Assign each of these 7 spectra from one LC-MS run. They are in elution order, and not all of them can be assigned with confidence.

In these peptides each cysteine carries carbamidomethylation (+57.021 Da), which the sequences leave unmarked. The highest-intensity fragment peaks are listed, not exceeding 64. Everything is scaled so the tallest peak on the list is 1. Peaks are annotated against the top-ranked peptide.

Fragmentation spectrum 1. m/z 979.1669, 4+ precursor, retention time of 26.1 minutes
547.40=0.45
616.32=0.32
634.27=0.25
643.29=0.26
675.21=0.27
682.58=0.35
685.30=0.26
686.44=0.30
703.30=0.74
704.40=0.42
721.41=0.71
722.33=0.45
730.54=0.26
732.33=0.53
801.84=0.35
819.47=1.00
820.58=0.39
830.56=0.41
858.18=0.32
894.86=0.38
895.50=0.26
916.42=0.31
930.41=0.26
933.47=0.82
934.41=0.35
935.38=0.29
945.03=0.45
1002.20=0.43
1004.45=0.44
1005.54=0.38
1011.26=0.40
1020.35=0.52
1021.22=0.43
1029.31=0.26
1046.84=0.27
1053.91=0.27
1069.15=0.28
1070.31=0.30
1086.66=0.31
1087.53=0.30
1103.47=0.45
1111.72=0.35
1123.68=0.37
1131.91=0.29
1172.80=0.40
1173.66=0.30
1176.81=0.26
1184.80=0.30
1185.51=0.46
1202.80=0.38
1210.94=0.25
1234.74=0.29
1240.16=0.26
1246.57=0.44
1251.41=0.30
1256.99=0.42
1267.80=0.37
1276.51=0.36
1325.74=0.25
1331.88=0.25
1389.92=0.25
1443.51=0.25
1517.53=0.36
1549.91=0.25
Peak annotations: none made
Proposed peptides: no reliable match

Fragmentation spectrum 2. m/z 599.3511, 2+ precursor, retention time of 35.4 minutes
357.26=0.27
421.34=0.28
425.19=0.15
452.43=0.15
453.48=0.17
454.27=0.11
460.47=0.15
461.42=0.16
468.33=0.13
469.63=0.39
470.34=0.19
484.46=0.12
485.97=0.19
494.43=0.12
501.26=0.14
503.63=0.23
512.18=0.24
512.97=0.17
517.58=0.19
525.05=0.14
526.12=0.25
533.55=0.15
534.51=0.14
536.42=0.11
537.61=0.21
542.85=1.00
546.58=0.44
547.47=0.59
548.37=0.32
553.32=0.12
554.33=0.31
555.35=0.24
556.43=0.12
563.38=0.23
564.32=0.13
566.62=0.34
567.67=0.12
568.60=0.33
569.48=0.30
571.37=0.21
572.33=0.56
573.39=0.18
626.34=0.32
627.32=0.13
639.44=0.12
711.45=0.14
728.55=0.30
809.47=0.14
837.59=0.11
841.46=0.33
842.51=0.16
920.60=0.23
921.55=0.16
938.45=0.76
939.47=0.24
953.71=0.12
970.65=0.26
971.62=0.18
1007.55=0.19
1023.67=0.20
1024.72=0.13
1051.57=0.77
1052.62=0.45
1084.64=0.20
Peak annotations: 572.33 = y5, 728.55 = y6, 841.46 = y7, 421.34 = y7++, 970.65 = y8, 485.97 = y8++, 1084.64 = y9, 542.85 = y9++, 357.26 = b3, 470.34 = b4, 626.34 = b5, 837.59 = b7, 938.45 = b8, 1051.57 = b9, 573.39 = y5 isotope, 627.32 = b5 isotope, 842.51 = y7 isotope, 939.47 = b8 isotope, 971.62 = y8 isotope, 1052.62 = b9 isotope
Proposed peptides:
1. INEIRPNTIK: 99%
Modified residues: none
Share of listed intensity explained: 44%
Bond coverage: 8 of 9
Species: Mesomycoplasma hyopneumoniae

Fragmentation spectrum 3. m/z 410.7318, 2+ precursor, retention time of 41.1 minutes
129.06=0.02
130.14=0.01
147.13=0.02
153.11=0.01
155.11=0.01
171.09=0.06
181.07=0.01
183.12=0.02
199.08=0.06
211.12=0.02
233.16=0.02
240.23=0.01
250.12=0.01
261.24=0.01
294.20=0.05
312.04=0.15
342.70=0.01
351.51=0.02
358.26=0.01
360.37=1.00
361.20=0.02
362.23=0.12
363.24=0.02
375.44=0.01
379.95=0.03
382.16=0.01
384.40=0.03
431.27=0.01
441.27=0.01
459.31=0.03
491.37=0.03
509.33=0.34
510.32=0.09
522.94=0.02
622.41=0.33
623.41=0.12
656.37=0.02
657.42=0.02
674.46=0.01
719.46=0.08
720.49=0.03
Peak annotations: 147.13 = y1, 362.23 = y3, 509.33 = y4, 622.41 = y5, 719.46 = y6, 360.37 = y6++, 199.08 = b2, 459.31 = b4, 491.37 = y4-H2O, 294.20 = b3-H2O, 656.37 = b6-H2O, 171.09 = a2, 312.04 = y5++ or b3, 363.24 = y3 isotope, 510.32 = y4 isotope, 623.41 = y5 isotope, 720.49 = y6 isotope
Proposed peptides:
1. TPLFSQK: 95%
Modified residues: none
Share of listed intensity explained: 87%
Bond coverage: 5 of 6
Species: Mesomycoplasma hyopneumoniae

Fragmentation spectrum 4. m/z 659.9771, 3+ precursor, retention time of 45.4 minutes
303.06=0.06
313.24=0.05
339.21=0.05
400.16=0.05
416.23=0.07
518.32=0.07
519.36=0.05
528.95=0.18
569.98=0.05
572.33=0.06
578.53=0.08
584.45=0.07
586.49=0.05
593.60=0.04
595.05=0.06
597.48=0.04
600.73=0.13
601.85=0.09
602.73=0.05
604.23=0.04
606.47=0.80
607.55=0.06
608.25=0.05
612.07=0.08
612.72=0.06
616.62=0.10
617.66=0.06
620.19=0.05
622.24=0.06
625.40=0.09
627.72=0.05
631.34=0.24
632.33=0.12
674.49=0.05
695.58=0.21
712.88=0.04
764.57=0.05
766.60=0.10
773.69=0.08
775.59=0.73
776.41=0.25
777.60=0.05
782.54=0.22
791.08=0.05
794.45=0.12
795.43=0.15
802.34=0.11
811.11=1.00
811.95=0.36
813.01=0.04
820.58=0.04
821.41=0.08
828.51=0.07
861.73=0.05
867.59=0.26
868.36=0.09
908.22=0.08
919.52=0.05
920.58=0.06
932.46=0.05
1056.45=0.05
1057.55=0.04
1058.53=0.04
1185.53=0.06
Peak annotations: none made
Proposed peptides: none found

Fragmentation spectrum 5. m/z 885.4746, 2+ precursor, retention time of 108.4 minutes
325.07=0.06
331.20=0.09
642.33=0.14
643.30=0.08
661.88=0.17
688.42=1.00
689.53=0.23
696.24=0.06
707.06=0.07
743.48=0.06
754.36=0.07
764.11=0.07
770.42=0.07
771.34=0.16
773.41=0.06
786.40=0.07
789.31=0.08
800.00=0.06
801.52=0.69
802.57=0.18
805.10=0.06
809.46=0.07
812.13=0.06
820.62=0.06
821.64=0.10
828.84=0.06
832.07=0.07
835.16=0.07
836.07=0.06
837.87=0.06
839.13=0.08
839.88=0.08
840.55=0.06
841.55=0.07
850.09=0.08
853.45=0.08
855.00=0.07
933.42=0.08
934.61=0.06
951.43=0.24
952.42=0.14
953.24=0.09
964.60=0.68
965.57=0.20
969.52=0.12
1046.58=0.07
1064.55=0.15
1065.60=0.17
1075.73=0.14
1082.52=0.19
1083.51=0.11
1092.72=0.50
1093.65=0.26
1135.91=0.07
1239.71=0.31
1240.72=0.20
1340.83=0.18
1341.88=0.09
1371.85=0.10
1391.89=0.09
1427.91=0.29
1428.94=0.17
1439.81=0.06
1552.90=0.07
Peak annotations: 331.20 = y3, 688.42 = y6, 801.52 = y7, 964.60 = y8, 1092.72 = y9, 1239.71 = y10, 1340.83 = y11, 1427.91 = y12, 764.11 = y13++, 969.52 = b8, 1082.52 = b9, 1439.81 = b12, 1552.90 = b13, 1075.73 = y9-NH3, 661.88 = y11-H2O++, 325.07 = b3-H2O, 789.31 = b7-NH3, 951.43 = b8-H2O, 1064.55 = b9-H2O, 1065.60 = b9-NH3, 689.53 = y6 isotope, 802.57 = y7 isotope, 965.57 = y8 isotope, 1083.51 = b9 isotope, 1093.65 = y9 isotope, 1240.72 = y10 isotope, 1341.88 = y11 isotope, 1428.94 = y12 isotope
Proposed peptides:
1. ENVSTFQYLPLFLAK: 99%
Modified residues: none
Share of listed intensity explained: 71%
Bond coverage: 10 of 14
Species: Mesomycoplasma hyopneumoniae

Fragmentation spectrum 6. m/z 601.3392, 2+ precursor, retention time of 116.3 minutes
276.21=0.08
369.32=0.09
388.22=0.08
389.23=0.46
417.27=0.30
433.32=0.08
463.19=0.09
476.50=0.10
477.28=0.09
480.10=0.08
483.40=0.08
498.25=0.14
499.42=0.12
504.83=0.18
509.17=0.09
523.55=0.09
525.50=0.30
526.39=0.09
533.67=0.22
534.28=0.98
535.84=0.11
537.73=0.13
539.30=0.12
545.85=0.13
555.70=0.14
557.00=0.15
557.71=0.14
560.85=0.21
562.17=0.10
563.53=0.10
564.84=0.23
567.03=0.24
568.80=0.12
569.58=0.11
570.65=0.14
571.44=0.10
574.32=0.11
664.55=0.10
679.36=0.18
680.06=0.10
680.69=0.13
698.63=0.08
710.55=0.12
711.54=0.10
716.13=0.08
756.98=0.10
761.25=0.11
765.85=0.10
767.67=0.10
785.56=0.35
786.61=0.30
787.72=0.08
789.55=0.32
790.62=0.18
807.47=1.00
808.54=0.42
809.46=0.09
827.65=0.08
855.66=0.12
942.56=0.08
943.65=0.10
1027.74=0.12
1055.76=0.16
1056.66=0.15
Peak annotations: none made
Proposed peptides: not identified

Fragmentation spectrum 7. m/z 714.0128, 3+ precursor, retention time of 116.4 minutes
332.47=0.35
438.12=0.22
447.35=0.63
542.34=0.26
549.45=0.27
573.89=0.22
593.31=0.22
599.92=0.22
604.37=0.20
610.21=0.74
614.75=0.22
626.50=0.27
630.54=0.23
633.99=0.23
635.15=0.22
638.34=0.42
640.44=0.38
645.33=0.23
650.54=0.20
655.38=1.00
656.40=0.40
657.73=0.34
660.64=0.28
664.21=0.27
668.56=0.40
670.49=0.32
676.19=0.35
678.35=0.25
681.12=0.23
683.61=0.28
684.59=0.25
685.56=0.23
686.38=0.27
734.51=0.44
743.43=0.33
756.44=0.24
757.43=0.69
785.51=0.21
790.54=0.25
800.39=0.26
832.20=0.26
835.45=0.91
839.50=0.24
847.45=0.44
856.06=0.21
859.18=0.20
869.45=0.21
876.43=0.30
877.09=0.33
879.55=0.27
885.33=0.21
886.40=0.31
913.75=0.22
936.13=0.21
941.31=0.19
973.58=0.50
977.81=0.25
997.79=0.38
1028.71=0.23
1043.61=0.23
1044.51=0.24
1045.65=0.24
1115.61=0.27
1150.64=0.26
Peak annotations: none made
Proposed peptides: no confident match

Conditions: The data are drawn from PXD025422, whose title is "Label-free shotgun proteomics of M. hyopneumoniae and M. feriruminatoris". Species in the dataset: Mesomycoplasma hyopneumoniae 232 and Mycoplasma feriruminatoris. The sample: strain: 232; material: cells; medium: Hayflick medium without glucose with 0.5% sodium pyruvate; time: 48 h growth. Protease: trypsin. These are CID spectra acquired on LTQ Orbitrap Velos. Fragment tolerance: 0.5 m/z.